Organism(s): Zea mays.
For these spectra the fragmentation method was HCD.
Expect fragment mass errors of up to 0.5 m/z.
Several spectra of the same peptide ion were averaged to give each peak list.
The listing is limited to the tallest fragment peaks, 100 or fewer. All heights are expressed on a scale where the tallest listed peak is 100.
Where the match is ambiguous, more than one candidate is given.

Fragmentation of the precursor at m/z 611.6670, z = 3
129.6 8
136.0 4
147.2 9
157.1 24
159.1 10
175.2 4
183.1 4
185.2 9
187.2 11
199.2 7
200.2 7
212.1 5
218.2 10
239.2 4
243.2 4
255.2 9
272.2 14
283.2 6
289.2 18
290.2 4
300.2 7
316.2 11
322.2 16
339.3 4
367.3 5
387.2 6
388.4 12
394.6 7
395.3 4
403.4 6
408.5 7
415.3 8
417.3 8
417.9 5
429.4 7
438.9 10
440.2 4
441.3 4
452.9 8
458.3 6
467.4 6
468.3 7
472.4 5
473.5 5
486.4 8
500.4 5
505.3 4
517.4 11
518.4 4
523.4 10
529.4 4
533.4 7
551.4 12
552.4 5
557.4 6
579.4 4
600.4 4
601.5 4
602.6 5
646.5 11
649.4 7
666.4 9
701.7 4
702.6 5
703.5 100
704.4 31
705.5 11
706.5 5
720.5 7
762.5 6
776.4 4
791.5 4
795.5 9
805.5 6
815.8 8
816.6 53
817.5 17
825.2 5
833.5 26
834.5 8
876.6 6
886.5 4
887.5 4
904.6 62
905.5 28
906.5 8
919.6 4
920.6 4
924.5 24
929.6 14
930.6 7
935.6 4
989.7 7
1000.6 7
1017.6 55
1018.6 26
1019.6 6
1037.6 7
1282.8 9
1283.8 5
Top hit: ALQTHPNAALIGEEVAAK (0.99)
Mods: none
Monoisotopic mass: 1831.9792 Da
Residues the ladder does not order: A1-L2, Q3-H5, P6-N7
Fragment annotation: 147.2 y1, 157.1 a2 or b3 2+, 185.2 b2, 218.2 y2, 272.2 y3-NH3, 289.2 y3, 388.4 y4, 417.3 b8 2+, 452.9 b9 2+, 517.4 y5, 518.4 y5 M+1, 533.4 b5-H2O, 551.4 b5, 552.4 b5 M+1, 646.5 y6, 703.5 y7, 704.4 y7 M+1, 762.5 b7, 805.5 a8, 816.6 y8, 817.5 y8 M+1, 833.5 b8, 834.5 b8 M+1, 886.5 b9-H2O, 887.5 b9-NH3, 904.6 b9, 905.5 b9 M+1, 929.6 y9, 930.6 y9 M+1, 1000.6 y10, 1017.6 b10, 1018.6 b10 M+1, 1282.8 y13, 1283.8 y13 M+1